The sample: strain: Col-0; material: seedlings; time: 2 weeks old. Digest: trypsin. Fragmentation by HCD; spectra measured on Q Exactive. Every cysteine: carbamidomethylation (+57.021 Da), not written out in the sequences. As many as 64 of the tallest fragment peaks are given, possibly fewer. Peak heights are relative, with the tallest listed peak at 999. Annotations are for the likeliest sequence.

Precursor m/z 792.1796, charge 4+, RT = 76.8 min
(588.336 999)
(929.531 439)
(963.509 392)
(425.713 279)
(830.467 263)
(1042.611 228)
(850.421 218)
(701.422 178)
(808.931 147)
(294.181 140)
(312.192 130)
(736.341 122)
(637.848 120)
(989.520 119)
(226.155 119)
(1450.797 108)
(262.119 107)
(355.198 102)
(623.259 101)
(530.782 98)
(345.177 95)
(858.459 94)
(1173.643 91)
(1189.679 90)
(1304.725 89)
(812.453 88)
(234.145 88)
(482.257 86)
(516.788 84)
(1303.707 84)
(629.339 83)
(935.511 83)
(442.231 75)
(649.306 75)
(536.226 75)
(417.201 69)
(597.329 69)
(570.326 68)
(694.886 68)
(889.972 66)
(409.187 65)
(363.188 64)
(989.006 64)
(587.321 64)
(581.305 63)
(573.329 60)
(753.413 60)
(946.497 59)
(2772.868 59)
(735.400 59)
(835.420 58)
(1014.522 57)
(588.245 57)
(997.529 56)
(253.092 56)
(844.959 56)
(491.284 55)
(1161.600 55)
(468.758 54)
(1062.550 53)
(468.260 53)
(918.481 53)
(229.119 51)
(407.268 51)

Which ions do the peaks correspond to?
226.155 is internal-PK | 229.119 is internal-DI | 234.145 is y2 | 253.092 is internal-HD | 262.119 is internal-FN | 294.181 is internal-PLT-H2O | 312.192 is internal-PLT | 345.177 is y3-H2O | 355.198 is internal-PKE | 363.188 is y3 | 409.187 is internal-FNF | 417.201 is b7-NH3^2 | 425.713 is b7^2 | 442.231 is internal-PKES | 482.257 is b8^2 | 491.284 is y4 | 530.782 is b9^2 | 536.226 is internal-PWHD | 570.326 is y5-H2O | 581.305 is b5-NH3 | 587.321 is b10^2 | 588.336 is y5 | 597.329 is internal-PLTLGD | 629.339 is b11-NH3^2 | 637.848 is b11^2 | 649.306 is internal-PWHDI | 701.422 is y6 | 735.400 is b6 | 808.931 is b15^2 | 812.453 is y7-H2O | 830.467 is y7 | 850.421 is b7 | 858.459 is b16^2 | 889.972 is y16^2 | 929.531 is y8 | 935.511 is a8 | 963.509 is b8 | 989.006 is b18^2 | 1042.611 is y9 | 1062.550 is b19^2 | 1173.643 is b10 | 1189.679 is y10 | 1450.797 is y12

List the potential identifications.
KVSPWHDIPLTLGDGVFNFIVEIPKESK
Confidence in the match: 0.99

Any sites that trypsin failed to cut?
The sequence shows 2: after K1 and K25.